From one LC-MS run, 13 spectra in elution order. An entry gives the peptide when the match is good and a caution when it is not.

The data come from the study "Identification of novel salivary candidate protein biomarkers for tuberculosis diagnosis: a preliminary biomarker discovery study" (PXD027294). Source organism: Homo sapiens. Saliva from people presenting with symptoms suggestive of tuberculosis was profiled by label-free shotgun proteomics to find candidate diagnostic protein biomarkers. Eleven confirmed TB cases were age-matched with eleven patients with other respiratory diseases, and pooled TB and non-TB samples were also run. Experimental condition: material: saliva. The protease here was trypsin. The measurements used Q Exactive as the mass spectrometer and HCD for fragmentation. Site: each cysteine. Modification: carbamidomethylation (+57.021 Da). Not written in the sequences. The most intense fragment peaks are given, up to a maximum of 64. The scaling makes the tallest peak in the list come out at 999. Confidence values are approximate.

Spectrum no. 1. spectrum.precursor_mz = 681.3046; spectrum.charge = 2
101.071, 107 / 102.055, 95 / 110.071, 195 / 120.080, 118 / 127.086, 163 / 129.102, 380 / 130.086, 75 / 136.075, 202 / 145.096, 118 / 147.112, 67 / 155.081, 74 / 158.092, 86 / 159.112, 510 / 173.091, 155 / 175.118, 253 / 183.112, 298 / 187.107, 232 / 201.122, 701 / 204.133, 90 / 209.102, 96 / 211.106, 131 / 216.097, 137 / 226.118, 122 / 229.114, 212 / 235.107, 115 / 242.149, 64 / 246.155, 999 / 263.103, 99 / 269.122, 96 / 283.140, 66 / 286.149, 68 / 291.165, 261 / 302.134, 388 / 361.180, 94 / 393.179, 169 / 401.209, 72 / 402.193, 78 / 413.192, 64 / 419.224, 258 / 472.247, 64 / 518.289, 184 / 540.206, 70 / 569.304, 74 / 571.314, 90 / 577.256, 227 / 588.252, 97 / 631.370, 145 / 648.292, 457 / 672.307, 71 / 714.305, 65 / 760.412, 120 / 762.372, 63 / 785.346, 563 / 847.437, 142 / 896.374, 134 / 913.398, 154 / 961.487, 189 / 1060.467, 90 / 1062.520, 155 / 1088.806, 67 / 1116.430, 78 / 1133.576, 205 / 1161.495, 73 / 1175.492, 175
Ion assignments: 101.071 (Q immonium); 102.055 (E immonium); 110.071 (H immonium); 120.080 (F immonium); 158.092 (y1-17); 159.112 (a2); 175.118 (y1); 187.107 (b2); 209.102 (int(HA)); 235.107 (int(DF-28)); 246.155 (y2); 263.103 (int(DF)); 302.134 (b3); 361.180 (y3); 393.179 (b7^2); 413.192 (int(FQH)); 577.256 (b5); 588.252 (y10^2); 648.292 (y6); 672.307 (precursor-18^2); 714.305 (b6); 785.346 (b7); 896.374 (y8-17); 913.398 (y8); 1060.467 (y9); 1116.430 (b10); 1175.492 (y10)
Candidate: SVDFQHASEDAR
Confidence: high
Molecular formula: C56H84N18O22; Precursor mass error: -4.5 ppm; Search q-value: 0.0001; Taxon: Homo sapiens

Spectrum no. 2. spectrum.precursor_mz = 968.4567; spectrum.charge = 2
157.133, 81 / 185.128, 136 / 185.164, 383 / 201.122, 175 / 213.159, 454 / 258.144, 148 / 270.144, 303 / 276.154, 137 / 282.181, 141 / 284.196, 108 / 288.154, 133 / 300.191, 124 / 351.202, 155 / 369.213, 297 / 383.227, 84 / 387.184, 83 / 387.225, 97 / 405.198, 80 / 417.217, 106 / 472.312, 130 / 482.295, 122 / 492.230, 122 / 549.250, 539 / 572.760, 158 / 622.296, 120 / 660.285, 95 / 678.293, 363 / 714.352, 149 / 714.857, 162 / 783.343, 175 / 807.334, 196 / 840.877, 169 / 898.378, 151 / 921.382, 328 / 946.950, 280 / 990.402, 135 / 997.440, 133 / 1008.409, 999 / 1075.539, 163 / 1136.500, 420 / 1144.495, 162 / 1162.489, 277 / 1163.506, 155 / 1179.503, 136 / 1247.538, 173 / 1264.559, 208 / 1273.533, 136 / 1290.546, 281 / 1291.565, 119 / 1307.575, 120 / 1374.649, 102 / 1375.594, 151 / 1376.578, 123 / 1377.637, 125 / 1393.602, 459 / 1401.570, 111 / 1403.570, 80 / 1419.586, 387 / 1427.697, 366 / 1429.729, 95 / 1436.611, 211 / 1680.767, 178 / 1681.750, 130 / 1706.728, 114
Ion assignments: 185.164 (a2); 201.122 (int(LS)); 213.159 (b2); 258.144 (y2-18); 270.144 (int(LSS-18)); 276.154 (y2); 282.181 (b3-18); 288.154 (int(LSS)); 300.191 (b3); 369.213 (b4-18); 387.184 (y3-18); 387.225 (b4); 405.198 (y3); 482.295 (b5-18); 492.230 (y4); 549.250 (y5); 660.285 (y6-18); 678.293 (y6); 807.334 (y7); 921.382 (y8); 990.402 (y9-18); 1008.409 (y9); 1162.489 (y10-17); 1179.503 (y10); 1290.546 (y11-17); 1307.575 (y11); 1419.586 (y12-17); 1436.611 (y12); 1706.728 (y15-17)
Candidate: VLSSIEQK[Carbamyl]SNEEGSEEK
Confidence: fairly high
Molecular formula: C78H130N22O35; Precursor mass error: -4.2 ppm; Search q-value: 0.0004; Taxon: Homo sapiens

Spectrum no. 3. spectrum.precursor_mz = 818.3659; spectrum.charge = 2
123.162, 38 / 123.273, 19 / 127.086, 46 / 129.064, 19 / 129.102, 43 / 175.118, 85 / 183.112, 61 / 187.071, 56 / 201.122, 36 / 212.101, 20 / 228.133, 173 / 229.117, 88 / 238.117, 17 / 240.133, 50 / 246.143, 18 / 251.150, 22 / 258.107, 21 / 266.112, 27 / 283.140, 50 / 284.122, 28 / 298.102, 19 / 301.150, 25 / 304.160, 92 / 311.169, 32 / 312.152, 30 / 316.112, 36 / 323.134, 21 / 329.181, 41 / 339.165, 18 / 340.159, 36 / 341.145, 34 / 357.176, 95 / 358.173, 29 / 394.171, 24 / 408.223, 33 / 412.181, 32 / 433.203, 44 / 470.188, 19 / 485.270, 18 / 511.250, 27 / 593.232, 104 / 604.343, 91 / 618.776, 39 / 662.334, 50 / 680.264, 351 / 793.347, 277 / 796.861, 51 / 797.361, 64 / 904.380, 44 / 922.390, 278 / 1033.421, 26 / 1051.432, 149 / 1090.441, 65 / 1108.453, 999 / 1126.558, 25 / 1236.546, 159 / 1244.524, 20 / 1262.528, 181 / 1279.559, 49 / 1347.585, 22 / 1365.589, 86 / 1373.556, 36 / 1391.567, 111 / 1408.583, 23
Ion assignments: 129.064 (b2); 175.118 (y1); 183.112 (int(LS-18)); 187.071 (int(GE)); 201.122 (int(LS)); 228.133 (b3); 229.117 (int(VE)); 283.140 (int(EK[Carbamyl]-18)); 298.102 (int(GEE-18)); 301.150 (int(EK[Carbamyl])); 304.160 (y2); 316.112 (int(GEE)); 329.181 (a4); 339.165 (b4-18); 340.159 (int(EK[Carbamyl]G-18)); 357.176 (b4); 358.173 (int(EK[Carbamyl]G)); 433.203 (y3); 511.250 (b5-17); 593.232 (y4); 680.264 (y5); 793.347 (y6); 904.380 (y7-18); 922.390 (y7); 1033.421 (y8-18); 1051.432 (y8); 1090.441 (y9-18); 1108.453 (y9); 1262.528 (y10-17); 1279.559 (y10); 1391.567 (y11-17); 1408.583 (y11)
Candidate: GAVEK[Carbamyl]GEELSCEER
Confidence: fairly high
Molecular formula: C64H106N20O28S; Precursor mass error: -2.1 ppm; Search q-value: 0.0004; Taxon: Homo sapiens

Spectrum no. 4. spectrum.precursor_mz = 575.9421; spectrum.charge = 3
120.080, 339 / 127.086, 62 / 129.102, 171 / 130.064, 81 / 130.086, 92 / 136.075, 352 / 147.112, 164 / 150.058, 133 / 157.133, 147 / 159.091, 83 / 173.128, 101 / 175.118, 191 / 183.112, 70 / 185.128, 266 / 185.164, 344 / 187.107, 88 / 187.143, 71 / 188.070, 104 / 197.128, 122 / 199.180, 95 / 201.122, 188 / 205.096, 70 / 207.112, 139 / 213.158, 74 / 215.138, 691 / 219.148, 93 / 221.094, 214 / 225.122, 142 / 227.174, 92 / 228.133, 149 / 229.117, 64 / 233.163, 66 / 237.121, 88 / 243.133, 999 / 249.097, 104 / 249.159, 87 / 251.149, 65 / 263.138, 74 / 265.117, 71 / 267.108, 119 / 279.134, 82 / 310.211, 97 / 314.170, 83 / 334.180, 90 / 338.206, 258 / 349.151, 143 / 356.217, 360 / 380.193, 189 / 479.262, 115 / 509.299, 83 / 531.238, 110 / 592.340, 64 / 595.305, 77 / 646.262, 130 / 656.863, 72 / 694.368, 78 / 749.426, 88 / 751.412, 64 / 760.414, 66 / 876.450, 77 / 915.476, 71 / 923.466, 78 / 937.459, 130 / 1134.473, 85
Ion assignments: 129.102 (y1-18); 130.086 (y1-17); 147.112 (y1); 185.164 (a2); 213.158 (b2); 479.262 (b4); 531.238 (y5); 592.340 (b5); 646.262 (y6); 1134.473 (y10)
Candidate: VIEHIMEDLDTN[Ammonia-loss]ADK
Confidence: very low

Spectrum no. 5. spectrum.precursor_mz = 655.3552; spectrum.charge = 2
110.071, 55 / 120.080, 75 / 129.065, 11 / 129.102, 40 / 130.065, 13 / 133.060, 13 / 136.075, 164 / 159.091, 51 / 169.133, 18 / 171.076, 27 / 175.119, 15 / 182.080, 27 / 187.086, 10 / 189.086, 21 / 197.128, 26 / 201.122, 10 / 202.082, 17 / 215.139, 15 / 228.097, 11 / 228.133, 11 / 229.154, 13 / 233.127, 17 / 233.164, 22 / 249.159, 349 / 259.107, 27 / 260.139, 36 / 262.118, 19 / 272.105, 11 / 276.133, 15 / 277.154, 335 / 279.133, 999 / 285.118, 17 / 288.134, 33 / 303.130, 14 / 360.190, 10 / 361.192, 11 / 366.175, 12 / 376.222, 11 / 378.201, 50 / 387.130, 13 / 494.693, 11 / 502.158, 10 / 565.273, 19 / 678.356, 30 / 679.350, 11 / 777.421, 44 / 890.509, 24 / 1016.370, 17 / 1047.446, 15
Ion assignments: 110.071 (H immonium); 189.086 (y2-18); 303.130 (y4-18); 565.273 (b5); 678.356 (b6); 777.421 (b7); 890.509 (b8)
Candidate: AQIHDLVLVGGST
Confidence: medium

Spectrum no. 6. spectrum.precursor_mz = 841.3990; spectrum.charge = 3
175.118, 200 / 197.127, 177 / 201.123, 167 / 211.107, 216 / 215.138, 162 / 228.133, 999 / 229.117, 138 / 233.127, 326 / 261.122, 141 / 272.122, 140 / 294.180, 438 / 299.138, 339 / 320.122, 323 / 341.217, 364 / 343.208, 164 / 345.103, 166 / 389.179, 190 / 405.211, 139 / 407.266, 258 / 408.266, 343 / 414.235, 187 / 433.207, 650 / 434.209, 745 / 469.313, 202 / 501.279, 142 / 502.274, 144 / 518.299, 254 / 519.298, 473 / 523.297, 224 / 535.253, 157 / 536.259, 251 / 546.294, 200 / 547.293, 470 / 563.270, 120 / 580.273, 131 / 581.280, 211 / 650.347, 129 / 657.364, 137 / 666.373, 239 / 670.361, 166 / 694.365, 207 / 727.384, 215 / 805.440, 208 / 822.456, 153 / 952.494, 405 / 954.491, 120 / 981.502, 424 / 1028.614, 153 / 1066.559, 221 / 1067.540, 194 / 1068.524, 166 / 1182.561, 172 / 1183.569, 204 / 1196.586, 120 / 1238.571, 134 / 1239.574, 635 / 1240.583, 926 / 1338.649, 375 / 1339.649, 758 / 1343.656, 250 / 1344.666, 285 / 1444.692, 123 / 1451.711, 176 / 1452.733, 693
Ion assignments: 299.138 (a2); 434.209 (y7-17^2); 650.347 (y5); 981.502 (y8); 1343.656 (y11); 1344.666 (y11 M+1)
Candidate: YYPYQSFQTPQHPSFLFQDK via the M+1 peak
Confidence: low

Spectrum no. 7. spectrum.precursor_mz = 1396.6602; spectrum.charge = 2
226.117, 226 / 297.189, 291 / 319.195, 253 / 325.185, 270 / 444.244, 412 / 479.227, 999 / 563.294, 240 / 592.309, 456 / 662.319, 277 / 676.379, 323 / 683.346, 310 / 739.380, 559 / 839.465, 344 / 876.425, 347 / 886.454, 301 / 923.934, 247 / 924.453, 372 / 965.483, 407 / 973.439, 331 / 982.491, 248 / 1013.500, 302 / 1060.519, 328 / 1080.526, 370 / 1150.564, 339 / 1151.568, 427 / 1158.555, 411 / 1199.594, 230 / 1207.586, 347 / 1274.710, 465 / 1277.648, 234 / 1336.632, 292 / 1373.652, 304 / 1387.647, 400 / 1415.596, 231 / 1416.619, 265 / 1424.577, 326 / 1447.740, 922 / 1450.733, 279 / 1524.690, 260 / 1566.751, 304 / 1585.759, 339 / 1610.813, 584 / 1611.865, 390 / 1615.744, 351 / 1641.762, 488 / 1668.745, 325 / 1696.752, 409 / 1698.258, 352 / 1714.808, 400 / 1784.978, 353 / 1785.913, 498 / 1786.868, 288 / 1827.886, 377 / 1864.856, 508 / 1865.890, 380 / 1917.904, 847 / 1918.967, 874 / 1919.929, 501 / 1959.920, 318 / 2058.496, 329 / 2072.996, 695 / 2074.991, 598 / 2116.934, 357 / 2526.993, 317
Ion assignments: 226.117 (int(AGP)); 319.195 (y3); 325.185 (int(GPGI)); 479.227 (y4); 563.294 (b6); 592.309 (y5); 676.379 (b7); 739.380 (y6); 876.425 (b9-18); 886.454 (y7); 965.483 (b10); 1150.564 (b12); 1151.568 (b12 M+1); 1158.555 (y10); 1207.586 (b13); 1373.652 (y12); 1387.647 (precursor-18^2); 1696.752 (y16-17); 2116.934 (y20)
Candidate: HTGPGILSMANAGPN[Deamidated]TNGSQFFICTAK
Confidence: low
Alternatives: HTGPGILSMANAGPNTN[Deamidated]GSQFFICTAK (very low); HTGPGILSMAN[Deamidated]AGPNTNGSQFFICTAK (very low); HTGPGILSMANAGPNTNGSQFFICTAK via the M+1 peak (very low)
Taxon: Homo sapiens

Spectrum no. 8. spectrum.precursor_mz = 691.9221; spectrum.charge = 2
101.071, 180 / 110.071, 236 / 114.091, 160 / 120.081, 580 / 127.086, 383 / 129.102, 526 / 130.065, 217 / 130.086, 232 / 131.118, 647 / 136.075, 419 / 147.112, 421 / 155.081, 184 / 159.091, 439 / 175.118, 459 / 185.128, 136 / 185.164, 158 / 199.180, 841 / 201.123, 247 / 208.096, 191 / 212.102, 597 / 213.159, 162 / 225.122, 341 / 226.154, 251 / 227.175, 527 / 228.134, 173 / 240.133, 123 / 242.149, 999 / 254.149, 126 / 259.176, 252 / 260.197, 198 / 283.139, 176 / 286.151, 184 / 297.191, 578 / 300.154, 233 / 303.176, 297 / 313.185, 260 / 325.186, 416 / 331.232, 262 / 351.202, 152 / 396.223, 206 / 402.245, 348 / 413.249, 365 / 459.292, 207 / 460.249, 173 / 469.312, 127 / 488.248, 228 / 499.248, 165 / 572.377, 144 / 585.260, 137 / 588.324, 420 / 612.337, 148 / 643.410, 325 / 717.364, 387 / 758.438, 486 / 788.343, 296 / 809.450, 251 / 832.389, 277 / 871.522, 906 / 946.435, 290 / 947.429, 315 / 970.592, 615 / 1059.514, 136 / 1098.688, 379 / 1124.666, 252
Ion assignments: 101.071 (Q immonium); 129.102 (y1-18); 130.086 (y1-17); 147.112 (y1); 225.122 (b2-17); 242.149 (b2); 260.197 (y2); 300.154 (int(LDA)); 313.185 (int(ALQ)); 331.232 (y3); 396.223 (b3-17); 413.249 (b3); 459.292 (y4); 572.377 (y5); 643.410 (y6); 758.438 (y7); 871.522 (y8); 970.592 (y9); 1124.666 (y10-17)
Candidate: LQK[Carbamyl]VLDALQAIK
Confidence: fairly high
Molecular formula: C62H111N17O18; Precursor mass error: +0.3 ppm; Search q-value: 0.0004; Taxon: Homo sapiens

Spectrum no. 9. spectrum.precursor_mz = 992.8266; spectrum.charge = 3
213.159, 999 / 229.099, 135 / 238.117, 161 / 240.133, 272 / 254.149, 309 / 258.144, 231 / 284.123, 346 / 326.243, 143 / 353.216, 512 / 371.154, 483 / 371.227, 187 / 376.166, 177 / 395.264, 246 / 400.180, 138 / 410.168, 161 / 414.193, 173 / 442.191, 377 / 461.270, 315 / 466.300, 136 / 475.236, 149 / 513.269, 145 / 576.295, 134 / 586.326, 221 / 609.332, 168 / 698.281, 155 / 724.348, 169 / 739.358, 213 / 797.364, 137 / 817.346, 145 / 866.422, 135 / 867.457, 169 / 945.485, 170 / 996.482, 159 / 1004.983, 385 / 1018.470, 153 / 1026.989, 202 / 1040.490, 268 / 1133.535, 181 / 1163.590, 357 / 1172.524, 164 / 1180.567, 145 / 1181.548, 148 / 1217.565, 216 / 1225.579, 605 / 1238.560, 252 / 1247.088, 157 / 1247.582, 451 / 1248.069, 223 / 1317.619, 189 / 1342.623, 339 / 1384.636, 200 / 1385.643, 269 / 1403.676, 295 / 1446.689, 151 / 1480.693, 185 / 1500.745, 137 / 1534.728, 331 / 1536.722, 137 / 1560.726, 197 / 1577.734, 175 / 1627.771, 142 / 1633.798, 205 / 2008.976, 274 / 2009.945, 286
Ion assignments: no assignments
Candidate: unknown

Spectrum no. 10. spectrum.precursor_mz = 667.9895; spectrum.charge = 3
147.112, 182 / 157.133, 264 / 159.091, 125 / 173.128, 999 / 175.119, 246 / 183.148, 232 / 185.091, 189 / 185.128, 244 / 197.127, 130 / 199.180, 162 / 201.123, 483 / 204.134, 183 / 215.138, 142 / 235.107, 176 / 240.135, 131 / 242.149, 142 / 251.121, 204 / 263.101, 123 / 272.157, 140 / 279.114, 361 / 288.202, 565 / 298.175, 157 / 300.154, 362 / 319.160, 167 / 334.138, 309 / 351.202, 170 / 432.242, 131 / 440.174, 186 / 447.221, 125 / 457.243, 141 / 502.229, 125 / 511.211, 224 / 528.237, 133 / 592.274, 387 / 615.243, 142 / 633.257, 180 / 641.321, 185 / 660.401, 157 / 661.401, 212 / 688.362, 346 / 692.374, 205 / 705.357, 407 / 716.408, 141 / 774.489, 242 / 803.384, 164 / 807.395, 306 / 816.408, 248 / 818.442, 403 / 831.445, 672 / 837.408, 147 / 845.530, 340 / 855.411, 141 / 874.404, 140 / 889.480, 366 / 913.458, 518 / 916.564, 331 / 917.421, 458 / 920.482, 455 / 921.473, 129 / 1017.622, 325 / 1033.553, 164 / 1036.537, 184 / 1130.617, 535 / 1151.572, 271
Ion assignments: 175.119 (y1); 288.202 (y2); 440.174 (b4-17); 511.211 (b5-17); 528.237 (b5); 641.321 (b6); 688.362 (y6); 803.384 (y7); 837.408 (b8-18); 855.411 (b8); 917.421 (y8)
Candidate: QQEAALVDMVNDGVEDLR
Confidence: fairly high
Molecular formula: C82H136N24O32S; Precursor mass error: -0.3 ppm; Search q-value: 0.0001; Taxon: Homo sapiens

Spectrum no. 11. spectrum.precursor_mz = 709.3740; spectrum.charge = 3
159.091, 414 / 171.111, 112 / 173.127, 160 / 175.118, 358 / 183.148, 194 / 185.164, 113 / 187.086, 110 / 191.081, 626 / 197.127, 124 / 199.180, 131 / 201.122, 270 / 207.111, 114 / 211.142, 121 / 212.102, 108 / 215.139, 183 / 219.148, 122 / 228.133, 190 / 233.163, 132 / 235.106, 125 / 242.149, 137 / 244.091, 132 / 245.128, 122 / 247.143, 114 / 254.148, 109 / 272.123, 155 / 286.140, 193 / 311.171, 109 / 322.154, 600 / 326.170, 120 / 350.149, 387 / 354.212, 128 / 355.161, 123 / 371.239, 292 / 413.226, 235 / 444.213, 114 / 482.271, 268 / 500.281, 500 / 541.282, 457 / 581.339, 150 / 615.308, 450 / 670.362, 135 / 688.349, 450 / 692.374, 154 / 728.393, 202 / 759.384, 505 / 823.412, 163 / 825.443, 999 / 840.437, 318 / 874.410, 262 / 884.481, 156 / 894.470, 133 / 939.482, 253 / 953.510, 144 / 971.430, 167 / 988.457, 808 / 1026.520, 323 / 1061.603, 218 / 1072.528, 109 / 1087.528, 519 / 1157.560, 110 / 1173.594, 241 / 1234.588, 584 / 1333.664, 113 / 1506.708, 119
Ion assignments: 175.118 (y1); 311.171 (int(PVN)); 326.170 (int(PLD)); 354.212 (y3-17); 371.239 (y3); 413.226 (y7^2); 482.271 (b4); 500.281 (y4); 581.339 (b5); 615.308 (y5); 692.374 (b6-17); 728.393 (y6); 823.412 (b7-17); 825.443 (y7); 840.437 (b7); 939.482 (y8); 1026.520 (y9); 1173.594 (y10)
Candidate: K[Carbamyl]PVNVQMLFSNPLDEPVR
Confidence: medium
Alternatives: [Carbamyl]-KPVNVQMLFSNPLDEPVR (very low)
Taxon: Homo sapiens

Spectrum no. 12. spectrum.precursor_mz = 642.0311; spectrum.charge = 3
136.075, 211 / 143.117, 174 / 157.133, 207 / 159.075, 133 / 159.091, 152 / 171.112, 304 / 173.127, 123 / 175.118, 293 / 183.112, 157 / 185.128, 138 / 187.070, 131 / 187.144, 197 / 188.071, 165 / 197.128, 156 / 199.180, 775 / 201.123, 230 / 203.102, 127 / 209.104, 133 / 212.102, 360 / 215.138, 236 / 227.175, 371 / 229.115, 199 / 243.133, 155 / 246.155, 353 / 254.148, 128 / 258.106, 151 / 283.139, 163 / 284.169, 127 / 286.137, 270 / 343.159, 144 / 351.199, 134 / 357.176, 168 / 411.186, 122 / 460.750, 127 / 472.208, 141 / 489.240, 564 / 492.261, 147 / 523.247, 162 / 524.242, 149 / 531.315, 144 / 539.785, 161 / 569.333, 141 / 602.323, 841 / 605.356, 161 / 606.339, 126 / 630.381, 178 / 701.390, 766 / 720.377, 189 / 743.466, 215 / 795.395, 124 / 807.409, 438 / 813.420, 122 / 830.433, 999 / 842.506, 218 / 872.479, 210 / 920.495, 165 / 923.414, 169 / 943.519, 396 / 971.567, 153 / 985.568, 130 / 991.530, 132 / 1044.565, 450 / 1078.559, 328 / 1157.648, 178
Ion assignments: 175.118 (y1); 187.144 (int(TL-28)); 197.128 (int(TL-18)); 199.180 (a2); 201.123 (int(LD-28)); 212.102 (int(NP)); 215.138 (int(TL)); 227.175 (b2); 229.115 (int(LD)); 243.133 (int(LE)); 246.155 (y2); 343.159 (int(LDN)); 351.199 (y6^2); 357.176 (int(LNE)); 472.208 (y4-17); 489.240 (y4); 569.333 (b5); 602.323 (y5); 701.390 (y6); 830.433 (y7); 943.519 (y8); 1044.565 (y9); 1157.648 (y10)
Candidate: IILDNPTLTLEVLNEAR
Confidence: high
Molecular formula: C85H146N22O28; Precursor mass error: +2.0 ppm; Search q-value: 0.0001; Taxon: Homo sapiens

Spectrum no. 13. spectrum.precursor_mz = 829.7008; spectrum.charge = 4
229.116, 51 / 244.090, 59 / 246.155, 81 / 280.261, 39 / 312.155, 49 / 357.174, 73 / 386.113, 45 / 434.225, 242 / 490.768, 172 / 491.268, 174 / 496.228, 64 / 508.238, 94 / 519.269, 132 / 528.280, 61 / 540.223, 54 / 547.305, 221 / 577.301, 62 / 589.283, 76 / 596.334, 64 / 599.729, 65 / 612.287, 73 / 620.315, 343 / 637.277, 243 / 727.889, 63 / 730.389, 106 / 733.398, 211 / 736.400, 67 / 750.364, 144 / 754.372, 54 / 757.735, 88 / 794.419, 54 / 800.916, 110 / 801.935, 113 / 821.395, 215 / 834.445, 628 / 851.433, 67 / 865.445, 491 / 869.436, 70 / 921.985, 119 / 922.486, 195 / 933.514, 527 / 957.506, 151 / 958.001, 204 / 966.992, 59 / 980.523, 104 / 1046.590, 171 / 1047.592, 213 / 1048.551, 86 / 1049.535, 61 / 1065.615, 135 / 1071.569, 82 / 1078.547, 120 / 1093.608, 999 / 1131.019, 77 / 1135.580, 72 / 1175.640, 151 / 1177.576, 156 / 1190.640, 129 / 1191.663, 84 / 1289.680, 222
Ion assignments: 229.116 (int(EV)); 244.090 (int(NE)); 246.155 (y2); 357.174 (int(LNE)); 434.225 (b7^2); 490.768 (b8^2); 491.268 (b13^3); 508.238 (int(PPPSE)); 519.269 (y4); 540.223 (int(PPSEE)); 547.305 (b9^2); 577.301 (b15^3); 620.315 (y5); 637.277 (int(PPPSEE)); 727.889 (b13-17^2); 730.389 (b6); 733.398 (y6); 736.400 (b13^2); 800.916 (b14^2); 834.445 (y7); 865.445 (b15^2); 921.985 (b16^2); 922.486 (b16^2 M+1); 933.514 (y8); 957.506 (b17^2); 958.001 (y17-17^2); 980.523 (b8); 1046.590 (y9); 1047.592 (y9 M+1); 1065.615 (a9); 1093.608 (b9); 1135.580 (b20^2); 1175.640 (y10); 1289.680 (y11)
Candidate: TFRPEVHLLPPPSEELALNELVTLTCLAR
Confidence: high
Molecular formula: C149H243N39O44S; Precursor mass error: +1.3 ppm; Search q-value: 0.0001